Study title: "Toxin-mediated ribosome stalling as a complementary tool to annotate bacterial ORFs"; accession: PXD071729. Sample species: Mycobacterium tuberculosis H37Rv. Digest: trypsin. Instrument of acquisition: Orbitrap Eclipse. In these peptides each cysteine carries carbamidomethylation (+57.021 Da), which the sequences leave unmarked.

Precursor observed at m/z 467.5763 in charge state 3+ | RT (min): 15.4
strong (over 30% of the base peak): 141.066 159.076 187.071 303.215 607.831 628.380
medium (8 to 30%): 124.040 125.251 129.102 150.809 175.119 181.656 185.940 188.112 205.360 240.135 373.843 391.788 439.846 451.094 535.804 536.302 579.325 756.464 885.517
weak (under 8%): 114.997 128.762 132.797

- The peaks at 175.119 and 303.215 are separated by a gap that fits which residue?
  gap=128.096; residue=lysine (K); residue mass=128.095

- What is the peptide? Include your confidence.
  GEGSGQEKPVEKR [very high, 99%]

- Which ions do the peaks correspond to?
  175.119 is y1 | 303.215 is y2 | 628.380 is y5 | 885.517 is y7 | 535.804 is y9++ | 579.325 is y10++ | 607.831 is y11++ | 187.071 is b2 | 159.076 is a2 | 536.302 is y9++ 13C

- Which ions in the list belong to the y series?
  y1, y2, y5, y7, y9, y10 and y11.